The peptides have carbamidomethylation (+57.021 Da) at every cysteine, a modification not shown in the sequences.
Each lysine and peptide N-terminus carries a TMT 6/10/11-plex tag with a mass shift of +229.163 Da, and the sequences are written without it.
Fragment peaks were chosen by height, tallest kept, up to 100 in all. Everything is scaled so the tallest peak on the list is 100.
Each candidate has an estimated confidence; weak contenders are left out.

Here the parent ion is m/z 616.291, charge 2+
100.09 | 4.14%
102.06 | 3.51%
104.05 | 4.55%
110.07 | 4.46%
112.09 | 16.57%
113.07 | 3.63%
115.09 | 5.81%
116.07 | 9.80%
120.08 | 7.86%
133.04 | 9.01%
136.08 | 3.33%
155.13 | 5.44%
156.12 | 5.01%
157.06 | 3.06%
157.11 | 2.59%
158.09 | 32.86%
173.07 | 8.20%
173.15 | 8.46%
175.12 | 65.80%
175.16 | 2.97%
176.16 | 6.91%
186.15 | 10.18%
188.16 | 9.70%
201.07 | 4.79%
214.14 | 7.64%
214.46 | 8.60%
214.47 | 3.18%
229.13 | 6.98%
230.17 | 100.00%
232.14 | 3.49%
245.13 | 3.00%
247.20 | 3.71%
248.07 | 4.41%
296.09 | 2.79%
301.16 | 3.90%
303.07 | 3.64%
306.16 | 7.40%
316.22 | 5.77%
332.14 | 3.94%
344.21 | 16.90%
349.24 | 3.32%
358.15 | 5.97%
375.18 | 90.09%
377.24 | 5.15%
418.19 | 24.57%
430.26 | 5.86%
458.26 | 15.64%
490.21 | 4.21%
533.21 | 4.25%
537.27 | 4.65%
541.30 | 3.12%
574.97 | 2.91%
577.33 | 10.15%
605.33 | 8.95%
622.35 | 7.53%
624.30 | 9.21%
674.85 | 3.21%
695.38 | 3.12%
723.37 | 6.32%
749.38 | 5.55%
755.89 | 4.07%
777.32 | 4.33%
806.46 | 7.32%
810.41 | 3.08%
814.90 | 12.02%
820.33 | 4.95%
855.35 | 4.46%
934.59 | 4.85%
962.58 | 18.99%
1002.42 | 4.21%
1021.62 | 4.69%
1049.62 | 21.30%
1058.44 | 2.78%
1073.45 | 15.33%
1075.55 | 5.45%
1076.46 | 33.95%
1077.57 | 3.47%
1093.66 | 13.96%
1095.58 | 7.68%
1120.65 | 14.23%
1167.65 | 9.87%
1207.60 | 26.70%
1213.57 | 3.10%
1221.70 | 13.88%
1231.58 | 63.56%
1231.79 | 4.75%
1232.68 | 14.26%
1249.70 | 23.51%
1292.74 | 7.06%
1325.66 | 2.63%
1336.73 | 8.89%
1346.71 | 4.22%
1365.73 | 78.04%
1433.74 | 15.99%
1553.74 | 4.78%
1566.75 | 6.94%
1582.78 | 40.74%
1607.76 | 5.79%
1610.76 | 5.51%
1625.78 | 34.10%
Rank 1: FCSVSCSR
Confidence: 90%
Formula: C47[13C]4H83N14[15N]O16S2
Calculated monoisotopic mass: 1230.5688 Da
Intensity explained: 28%
Backbone bonds with an ion: 6 of 7
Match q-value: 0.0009
Neutral mass: 1230.567 Da
Residues the ladder does not order: C6-S7
Peak assignments:
* 112.09 = imm R-NH3
* 120.08 = imm F
* 133.04 = imm C(cam)
* 157.11 = y1-H2O
* 158.09 = y1-NH3
* 175.12 = y1
* 230.17 = cleaved tag
* 245.13 = y2-NH3
* 349.24 = a1
* 377.24 = b1
* 537.27 = b2
* 624.30 = b3
* 695.38 = a4
* 723.37 = b4
* 810.41 = b5
* 855.35 = y7
* 1231.58 = precursor

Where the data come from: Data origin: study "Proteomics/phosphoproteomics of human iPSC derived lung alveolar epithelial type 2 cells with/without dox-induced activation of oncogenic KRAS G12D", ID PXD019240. The sample under study is from Homo sapiens. The sample: strain: iPSC line with NKX2-1 GFP and SFTPC tdTomato reporters; material: iPSC-derived alveolar epithelial type 2 cells; genotype: doxycycline-inducible KRAS G12D in AAVS1; extract: whole proteome; tmt mix: doxycycline vs vehicle. The peptides result from digestion with trypsin. Mass spectrometer used: Q Exactive HF-X. Fragment m/z values are singly charged equivalents where a charge could be assigned, and as recorded otherwise.